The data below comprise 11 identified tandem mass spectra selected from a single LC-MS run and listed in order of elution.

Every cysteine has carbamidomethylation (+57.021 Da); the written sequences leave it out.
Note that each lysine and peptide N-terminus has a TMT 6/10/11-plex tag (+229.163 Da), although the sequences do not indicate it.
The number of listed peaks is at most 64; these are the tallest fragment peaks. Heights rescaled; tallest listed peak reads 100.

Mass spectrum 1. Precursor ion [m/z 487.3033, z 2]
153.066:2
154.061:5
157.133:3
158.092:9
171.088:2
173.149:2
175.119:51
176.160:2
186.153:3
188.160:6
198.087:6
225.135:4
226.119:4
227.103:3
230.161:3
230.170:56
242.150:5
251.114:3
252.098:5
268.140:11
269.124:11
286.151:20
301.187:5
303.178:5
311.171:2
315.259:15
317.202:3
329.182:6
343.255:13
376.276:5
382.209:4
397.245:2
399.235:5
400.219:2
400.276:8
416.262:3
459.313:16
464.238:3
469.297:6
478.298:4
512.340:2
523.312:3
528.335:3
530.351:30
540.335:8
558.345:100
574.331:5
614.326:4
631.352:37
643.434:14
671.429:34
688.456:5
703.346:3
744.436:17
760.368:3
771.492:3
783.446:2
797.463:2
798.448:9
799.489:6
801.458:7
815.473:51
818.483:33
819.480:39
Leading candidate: IGSAIQR (90%)
Molecular formula: C39[13C]4H77N12[15N]O12
Assigned peaks:
158.092  y1-NH3
175.119  y1
230.170  intact tag
242.150  IQ internal
286.151  y2-NH3
303.178  y2
315.259  a1
329.182  GSAI internal
343.255  b1
399.235  y3-NH3
400.219  SAIQ internal
400.276  b2
416.262  y3
459.313  a3
469.297  b3-H2O
478.298  precursor-H2O++
530.351  a4
540.335  b4-H2O
558.345  b4
574.331  y5
614.326  y6-NH3
631.352  y6
643.434  a5
671.429  b5
771.492  a6
799.489  b6

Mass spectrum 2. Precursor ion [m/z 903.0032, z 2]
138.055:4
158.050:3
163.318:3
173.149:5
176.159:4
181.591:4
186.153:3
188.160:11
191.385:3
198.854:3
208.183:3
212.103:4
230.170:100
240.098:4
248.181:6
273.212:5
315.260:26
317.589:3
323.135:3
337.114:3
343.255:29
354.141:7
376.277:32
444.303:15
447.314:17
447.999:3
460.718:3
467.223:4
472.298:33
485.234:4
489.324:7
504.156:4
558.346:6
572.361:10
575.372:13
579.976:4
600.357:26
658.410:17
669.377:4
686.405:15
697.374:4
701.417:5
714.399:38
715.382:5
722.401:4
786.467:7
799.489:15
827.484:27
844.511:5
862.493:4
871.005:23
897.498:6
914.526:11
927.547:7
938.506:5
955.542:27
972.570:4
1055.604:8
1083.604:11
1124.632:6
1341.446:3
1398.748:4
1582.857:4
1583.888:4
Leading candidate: LEQNLQQM[+15.9949]QAK (99%)
Molecular formula: C71[13C]8H135N19[15N]2O24S
Assigned peaks:
230.170  intact tag
315.260  a1
343.255  b1
376.277  y1
444.303  a2
447.314  y2
472.298  b2
485.234  EQNL internal
558.346  y3-NH3
572.361  a3
575.372  y3
600.357  b3
658.410  y4-CH4SO
686.405  a4
697.374  b4-NH3
714.399  b4
786.467  y5-CH4SO
799.489  a5
827.484  b5
871.005  precursor-CH4SO++
914.526  y6-CH4SO
927.547  a6
955.542  b6
1055.604  a7
1083.604  b7
1398.748  y10-CH4SO

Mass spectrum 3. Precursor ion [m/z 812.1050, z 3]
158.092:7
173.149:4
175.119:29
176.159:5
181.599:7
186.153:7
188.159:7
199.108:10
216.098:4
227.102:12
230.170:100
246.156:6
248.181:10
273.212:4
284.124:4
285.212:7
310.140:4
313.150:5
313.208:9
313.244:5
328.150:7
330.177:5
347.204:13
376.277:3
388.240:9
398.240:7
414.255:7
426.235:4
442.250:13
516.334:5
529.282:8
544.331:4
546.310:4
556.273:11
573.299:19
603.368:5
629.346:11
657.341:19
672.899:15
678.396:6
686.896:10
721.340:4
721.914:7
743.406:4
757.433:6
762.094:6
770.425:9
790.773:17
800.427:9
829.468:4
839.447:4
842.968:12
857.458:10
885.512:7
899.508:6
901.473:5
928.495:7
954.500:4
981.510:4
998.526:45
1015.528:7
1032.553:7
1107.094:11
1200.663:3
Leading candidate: M[+15.9949]ESQLSASKPTGGLPETAR (99%)
Molecular formula: C97[13C]8H178N26[15N]2O35S
Assigned peaks:
158.092  y1-NH3
175.119  y1
216.098  TGG internal
230.170  intact tag
246.156  y2
310.140  PET-H2O internal
313.150  PTGG internal
328.150  PET internal
330.177  y3-NH3
347.204  y3
426.235  PTGGL internal
442.250  b2-CH4SO
516.334  ASK internal
529.282  b3-CH4SO
556.273  y5-NH3
573.299  y5
603.368  SASK internal
657.341  b4-CH4SO
678.396  y11++
721.340  b4
721.914  y12++
743.406  y7
757.433  y13++
770.425  b5-CH4SO
790.773  precursor-CH4SO+++
800.427  y8
857.458  b6-CH4SO
901.473  y9
928.495  b7-CH4SO
998.526  y10
1015.528  b8-CH4SO

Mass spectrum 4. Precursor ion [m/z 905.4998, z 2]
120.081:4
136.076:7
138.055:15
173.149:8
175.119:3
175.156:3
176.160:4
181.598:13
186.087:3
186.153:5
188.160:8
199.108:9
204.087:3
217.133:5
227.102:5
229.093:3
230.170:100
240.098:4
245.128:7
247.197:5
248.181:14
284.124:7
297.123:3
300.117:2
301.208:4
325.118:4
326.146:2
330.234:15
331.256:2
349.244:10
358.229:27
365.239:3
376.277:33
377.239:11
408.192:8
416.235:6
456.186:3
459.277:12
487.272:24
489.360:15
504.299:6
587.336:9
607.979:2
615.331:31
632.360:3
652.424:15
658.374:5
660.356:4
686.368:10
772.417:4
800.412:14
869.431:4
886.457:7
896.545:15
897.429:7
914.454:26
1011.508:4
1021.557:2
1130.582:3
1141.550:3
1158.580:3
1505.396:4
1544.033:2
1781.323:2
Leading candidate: QEQANNPFYIK (99%)
Molecular formula: C77[13C]8H130N18[15N]2O23
Assigned peaks:
120.081  imm(F)
136.076  imm(Y)
186.087  AN internal
217.133  PF-CO internal
229.093  NN internal
230.170  intact tag
245.128  PF internal
326.146  NNP internal
330.234  a1
358.229  b1
376.277  y1
408.192  PFY internal
459.277  a2
487.272  b2
489.360  y2
587.336  a3
615.331  b3
652.424  y3
658.374  a4
686.368  b4
772.417  a5
800.412  b5
886.457  a6
896.545  y5
897.429  b6-NH3
914.454  b6
1011.508  b7
1130.582  a8
1141.550  b8-NH3
1158.580  b8

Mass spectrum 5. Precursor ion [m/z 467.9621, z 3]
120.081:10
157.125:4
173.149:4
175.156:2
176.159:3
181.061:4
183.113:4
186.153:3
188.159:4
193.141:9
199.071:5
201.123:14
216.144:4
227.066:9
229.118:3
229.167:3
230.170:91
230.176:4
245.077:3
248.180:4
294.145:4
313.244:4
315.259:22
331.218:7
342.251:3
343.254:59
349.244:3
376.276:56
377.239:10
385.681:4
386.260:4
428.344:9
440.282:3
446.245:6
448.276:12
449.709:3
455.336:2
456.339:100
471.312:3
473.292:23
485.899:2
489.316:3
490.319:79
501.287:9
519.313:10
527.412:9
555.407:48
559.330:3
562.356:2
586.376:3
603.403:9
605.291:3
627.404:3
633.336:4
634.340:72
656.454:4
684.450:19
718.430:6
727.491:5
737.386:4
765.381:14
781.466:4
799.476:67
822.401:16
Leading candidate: LLVEDLNK (99%)
Molecular formula: C58[13C]8H114N12[15N]2O18
Assigned peaks:
201.123  VE-CO internal
227.066  ED-H2O internal
229.118  VE internal
230.170  intact tag
245.077  ED internal
315.259  a1
343.254  b1
376.276  y1
428.344  a2
456.339  b2
473.292  y2-NH3
490.319  y2
527.412  a3
555.407  b3
586.376  y3-NH3
603.403  y3
656.454  a4
684.450  b4
718.430  y4
781.466  b5-H2O
799.476  b5

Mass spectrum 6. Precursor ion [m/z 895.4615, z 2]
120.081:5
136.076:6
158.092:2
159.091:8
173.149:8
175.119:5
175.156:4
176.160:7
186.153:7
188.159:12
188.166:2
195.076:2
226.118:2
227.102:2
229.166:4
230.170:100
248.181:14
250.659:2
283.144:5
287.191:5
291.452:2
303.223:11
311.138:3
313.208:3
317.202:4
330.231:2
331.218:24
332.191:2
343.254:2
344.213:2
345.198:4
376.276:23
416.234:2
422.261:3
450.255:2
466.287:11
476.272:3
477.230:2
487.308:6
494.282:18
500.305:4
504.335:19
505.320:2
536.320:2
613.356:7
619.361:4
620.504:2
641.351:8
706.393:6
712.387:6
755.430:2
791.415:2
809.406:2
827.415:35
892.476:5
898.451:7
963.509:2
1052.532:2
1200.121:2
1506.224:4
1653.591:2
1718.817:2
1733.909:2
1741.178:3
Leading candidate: TYFADAWSDQK (99%)
Molecular formula: C77[13C]8H122N16[15N]2O24
Assigned peaks:
120.081  imm(F)
136.076  imm(Y)
159.091  imm(W)
230.170  intact tag
283.144  YF-CO internal
303.223  a1
311.138  YF internal
331.218  b1
376.276  y1
466.287  a2
476.272  b2-H2O
487.308  y2-NH3
494.282  b2
504.335  y2
613.356  a3
619.361  y3
641.351  b3
706.393  y4
712.387  b4
809.406  b5-H2O
827.415  b5
892.476  y5
898.451  b6
963.509  y6

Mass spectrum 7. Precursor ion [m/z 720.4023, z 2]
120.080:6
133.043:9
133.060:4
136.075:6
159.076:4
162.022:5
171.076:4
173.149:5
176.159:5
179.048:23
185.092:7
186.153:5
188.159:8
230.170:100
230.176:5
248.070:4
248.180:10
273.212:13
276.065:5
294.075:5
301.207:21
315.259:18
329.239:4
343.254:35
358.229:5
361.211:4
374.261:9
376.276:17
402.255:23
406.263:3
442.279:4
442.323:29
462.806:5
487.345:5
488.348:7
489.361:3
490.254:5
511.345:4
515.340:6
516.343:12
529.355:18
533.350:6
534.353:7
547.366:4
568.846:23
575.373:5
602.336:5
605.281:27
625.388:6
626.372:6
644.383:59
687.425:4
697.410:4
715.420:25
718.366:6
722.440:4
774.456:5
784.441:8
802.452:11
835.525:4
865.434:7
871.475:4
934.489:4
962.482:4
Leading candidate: MEDIFAQK (90%)
Molecular formula: C59[13C]8H108N12[15N]2O18S
Assigned peaks:
120.080  imm(F)
230.170  intact tag
361.211  b1
376.276  y1
490.254  b2
575.373  y3
605.281  b3
718.366  b4
722.440  y4
835.525  y5
865.434  b5

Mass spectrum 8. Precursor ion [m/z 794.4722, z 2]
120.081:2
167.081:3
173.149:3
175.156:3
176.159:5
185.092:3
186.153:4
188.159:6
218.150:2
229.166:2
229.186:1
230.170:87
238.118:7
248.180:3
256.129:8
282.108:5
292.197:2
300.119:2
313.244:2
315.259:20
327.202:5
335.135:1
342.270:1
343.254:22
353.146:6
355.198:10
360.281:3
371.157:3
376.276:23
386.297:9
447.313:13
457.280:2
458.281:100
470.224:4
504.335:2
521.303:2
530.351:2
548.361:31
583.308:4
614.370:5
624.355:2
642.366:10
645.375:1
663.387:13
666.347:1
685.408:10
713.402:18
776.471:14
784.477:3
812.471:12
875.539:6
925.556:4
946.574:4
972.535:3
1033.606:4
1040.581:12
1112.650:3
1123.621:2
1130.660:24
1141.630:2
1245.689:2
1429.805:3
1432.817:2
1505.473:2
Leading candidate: LDPSAVLDTAK (99%)
Molecular formula: C65[13C]8H124N14[15N]2O22
Assigned peaks:
167.081  PS-H2O internal
185.092  PS internal
230.170  intact tag
238.118  PSA-H2O internal
256.129  PSA internal
282.108  DPS-H2O internal
300.119  DPS internal
315.259  a1
343.254  b1
355.198  PSAV internal
371.157  DPSA internal
376.276  y1
447.313  y2
458.281  b2
530.351  y3-H2O
548.361  y3
583.308  PSAVLD internal
614.370  a4
624.355  b4-H2O
642.366  b4
645.375  y4-H2O
663.387  y4
685.408  a5
713.402  b5
776.471  y5
784.477  a6
812.471  b6
875.539  y6
925.556  b7
946.574  y7
1033.606  y8
1040.581  b8
1112.650  y9-H2O
1123.621  b9-H2O
1130.660  y9
1141.630  b9
1245.689  y10

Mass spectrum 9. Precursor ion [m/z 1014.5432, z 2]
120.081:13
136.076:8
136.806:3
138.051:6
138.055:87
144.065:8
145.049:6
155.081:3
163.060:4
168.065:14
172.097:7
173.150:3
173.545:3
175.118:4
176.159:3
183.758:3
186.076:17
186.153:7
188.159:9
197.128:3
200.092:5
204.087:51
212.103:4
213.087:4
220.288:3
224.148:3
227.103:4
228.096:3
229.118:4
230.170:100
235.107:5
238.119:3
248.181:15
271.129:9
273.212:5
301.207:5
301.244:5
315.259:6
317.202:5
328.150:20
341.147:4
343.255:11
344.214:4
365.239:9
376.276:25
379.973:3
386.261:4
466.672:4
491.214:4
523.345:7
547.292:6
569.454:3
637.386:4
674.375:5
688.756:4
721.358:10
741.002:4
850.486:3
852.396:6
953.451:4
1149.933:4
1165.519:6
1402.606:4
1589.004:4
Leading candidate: STESSMTPDLLNFK (90%)
Molecular formula: C83[13C]8H148N18[15N]2O29S
Assigned peaks:
120.081  imm(F)
230.170  intact tag
317.202  b1
376.276  y1
523.345  y2
547.292  b3
637.386  y3
721.358  b5
852.396  b6
953.451  b7
1165.519  b9

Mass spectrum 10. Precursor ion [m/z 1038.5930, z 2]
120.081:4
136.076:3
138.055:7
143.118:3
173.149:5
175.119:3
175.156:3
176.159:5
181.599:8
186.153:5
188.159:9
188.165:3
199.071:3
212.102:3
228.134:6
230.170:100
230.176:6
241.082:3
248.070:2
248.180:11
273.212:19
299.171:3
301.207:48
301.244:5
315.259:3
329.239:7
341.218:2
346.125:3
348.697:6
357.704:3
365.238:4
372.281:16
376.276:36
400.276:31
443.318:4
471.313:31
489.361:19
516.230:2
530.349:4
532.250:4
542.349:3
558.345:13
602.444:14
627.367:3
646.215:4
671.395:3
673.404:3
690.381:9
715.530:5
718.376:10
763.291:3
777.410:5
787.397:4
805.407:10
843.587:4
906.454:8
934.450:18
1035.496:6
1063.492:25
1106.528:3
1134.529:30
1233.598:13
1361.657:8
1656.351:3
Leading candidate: AVASCSEEAVQILLK (99%)
Molecular formula: C85[13C]8H160N20[15N]2O28S
Assigned peaks:
228.134  VQ internal
230.170  intact tag
248.070  SC internal
273.212  a1
299.171  AVQ internal
301.207  b1
341.218  VQI internal
346.125  SEE internal
372.281  a2
376.276  y1
400.276  b2
443.318  a3
471.313  b3
489.361  y2
530.349  a4
558.345  b4
602.444  y3
671.395  y10-NH3++
690.381  a5
715.530  y4
718.376  b5
777.410  a6
787.397  b6-H2O
805.407  b6
843.587  y5
906.454  a7
934.450  b7
1035.496  a8
1063.492  b8
1106.528  a9
1134.529  b9
1233.598  b10
1361.657  b11

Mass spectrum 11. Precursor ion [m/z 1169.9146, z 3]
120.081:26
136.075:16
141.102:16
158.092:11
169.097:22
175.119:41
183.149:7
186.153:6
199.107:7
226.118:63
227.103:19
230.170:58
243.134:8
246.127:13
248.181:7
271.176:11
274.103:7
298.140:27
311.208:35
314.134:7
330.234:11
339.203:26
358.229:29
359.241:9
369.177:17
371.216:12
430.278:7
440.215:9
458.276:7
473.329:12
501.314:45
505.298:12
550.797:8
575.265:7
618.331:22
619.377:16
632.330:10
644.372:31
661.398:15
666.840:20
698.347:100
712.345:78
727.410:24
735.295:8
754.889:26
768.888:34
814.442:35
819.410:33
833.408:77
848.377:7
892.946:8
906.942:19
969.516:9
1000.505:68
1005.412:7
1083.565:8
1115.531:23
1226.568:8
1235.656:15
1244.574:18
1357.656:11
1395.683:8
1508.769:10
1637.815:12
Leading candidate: QFRPPMGGYCLEFPAGLIEDGESPEAAALR (99%)
Molecular formula: C153[13C]4H240N39[15N]O47S2
Assigned peaks:
120.081  imm(F)
136.075  imm(Y)
141.102  PA-CO internal
158.092  y1-NH3
169.097  PA internal
175.119  y1
199.107  PE-CO internal
226.118  PAG internal
227.103  PE internal
230.170  intact tag
243.134  LE internal
271.176  y2-NH3
274.103  GES internal
298.140  PEA internal
314.134  ESP internal
330.234  a1
339.203  PAGL internal
358.229  b1
359.241  y3
369.177  PEAA internal
371.216  b4-NH3++
430.278  y4
440.215  PEAAA internal
501.314  y5
505.298  b2
550.797  b8++
632.330  b9++
644.372  b3-NH3
661.398  b3
712.345  b10++
727.410  y7
768.888  b11++
814.442  y8
833.408  b12++
906.942  b13++
969.516  b6-NH3
1000.505  y10
1083.565  b8-NH3
1115.531  y11
1226.568  y12-H2O
1244.574  y12
1357.656  y13

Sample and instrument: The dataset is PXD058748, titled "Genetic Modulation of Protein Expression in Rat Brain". The sample was prepared from Rattus norvegicus. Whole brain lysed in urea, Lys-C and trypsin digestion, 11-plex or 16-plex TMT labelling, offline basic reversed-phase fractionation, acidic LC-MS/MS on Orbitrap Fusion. Sample details: material: whole brain. The digesting enzyme was trypsin. Instrument: Orbitrap Fusion (fragmentation by HCD).